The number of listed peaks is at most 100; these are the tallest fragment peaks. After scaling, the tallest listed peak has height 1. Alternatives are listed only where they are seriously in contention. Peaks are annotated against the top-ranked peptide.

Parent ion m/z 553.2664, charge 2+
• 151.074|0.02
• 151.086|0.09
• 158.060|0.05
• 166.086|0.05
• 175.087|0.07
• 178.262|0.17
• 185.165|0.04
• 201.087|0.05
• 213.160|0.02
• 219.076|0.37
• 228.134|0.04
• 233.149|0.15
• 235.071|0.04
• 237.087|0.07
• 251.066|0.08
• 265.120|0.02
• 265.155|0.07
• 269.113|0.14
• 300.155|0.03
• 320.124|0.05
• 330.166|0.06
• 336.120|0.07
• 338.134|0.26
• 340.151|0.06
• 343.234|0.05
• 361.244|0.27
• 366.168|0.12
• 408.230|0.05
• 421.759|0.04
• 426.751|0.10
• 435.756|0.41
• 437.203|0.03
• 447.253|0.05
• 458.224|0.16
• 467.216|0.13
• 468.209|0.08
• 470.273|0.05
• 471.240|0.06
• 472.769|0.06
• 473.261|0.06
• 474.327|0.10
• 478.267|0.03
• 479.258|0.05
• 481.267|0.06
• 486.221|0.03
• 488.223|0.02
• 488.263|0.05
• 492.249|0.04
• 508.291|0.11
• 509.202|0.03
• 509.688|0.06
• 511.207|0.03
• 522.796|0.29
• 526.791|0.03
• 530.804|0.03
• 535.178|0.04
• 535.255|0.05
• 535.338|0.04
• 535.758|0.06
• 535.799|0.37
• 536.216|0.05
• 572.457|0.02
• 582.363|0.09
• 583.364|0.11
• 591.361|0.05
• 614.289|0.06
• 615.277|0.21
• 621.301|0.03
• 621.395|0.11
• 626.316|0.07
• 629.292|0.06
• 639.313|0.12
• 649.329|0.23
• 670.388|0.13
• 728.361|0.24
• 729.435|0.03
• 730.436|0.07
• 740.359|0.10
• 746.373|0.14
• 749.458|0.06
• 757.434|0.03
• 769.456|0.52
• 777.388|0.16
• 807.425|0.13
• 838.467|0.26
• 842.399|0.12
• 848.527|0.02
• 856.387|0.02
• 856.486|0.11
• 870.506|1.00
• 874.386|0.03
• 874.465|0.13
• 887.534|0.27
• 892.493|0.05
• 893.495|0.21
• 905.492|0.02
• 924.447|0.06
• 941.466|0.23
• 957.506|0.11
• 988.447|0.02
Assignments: 265.120 b2+, 366.168 y3+, 467.216 y4+, 492.249 b4+, 614.289 y5+, 621.301 b5-H2O+, 639.313 b5+, 740.359 b6+, 924.447 y8-H2O+, 988.447 b8+
Best match: YTVQFTTM[Oxidation]V
Match confidence: highly likely, 90%
Elemental formula: C50H76N10O16S | Monoisotopic mass: 1104.5161 Da | Precursor error: +1.9 ppm | Share of listed intensity explained: 7% | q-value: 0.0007 | Protein: E3 ubiquitin-protein ligase HUWE1 (HUWE1, Q7Z6Z7) | Taxon: Homo sapiens | Precursor neutral mass: 1104.518 Da | Order not fixed by the main ion series: Y1-T2, V3-Q4, T7-M8

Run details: Taxon: Homo sapiens. Experimental condition: material: brain tumor tissue; clinical group: medulloblastoma; extract: HLA class I immunoprecipitation (W6/32). No protease digestion was performed before the peptides were measured. Acquisition details: instrument Orbitrap Fusion Lumos, fragmentation CID.